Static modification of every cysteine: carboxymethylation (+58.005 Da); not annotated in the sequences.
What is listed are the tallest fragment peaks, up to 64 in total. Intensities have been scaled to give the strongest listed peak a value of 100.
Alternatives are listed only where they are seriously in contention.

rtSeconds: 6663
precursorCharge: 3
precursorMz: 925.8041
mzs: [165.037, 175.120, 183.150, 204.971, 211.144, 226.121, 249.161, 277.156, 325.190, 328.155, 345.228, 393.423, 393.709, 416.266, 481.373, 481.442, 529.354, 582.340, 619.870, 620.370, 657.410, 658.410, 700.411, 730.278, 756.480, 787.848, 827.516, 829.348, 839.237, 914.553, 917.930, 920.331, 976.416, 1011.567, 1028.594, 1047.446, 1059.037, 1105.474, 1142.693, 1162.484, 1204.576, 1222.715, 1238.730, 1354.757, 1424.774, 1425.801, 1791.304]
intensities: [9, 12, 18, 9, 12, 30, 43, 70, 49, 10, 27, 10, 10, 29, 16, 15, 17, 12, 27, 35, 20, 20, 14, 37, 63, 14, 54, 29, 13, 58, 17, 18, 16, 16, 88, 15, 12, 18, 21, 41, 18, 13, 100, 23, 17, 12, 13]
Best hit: IYVPQVCEDVFADPLNSAVQLAGLR, 0.99
Mods: only the fixed ones; Formula: C124H195N31O39S; Theoretical neutral mass: 2774.3949 Da; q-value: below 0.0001; Protein's organism: Mus musculus; Measured neutral mass: 2774.390 Da; Stretches of unproven order: I1-Y2, V3-V6, C7-V10, F11-D13, P14-L15, G23-L24
Fragment matches: 1238.730 is y12, 1028.594 is y10, 277.156 is b2, 756.480 is y7, 914.553 is y9, 827.516 is y8, 325.190 is int(VPQ), 249.161 is a2, 730.278 is int(PQVCED), 620.370 is y12++ M+1, 226.121 is int(PQ), 416.266 is y4, 619.870 is y12++, 345.228 is y3, 657.410 is y6, 183.150 is int(PL-CO), 1204.576 is b10, 529.354 is y5, 1011.567 is y10-NH3, 700.411 is b6, 175.120 is y1, 211.144 is int(PL)

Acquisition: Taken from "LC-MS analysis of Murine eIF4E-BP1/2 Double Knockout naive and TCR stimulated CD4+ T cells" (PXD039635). Sample: Mus musculus. Recorded for this sample: material: CD4+ T cells. Digestion protease: trypsin. These spectra were measured on Orbitrap Fusion.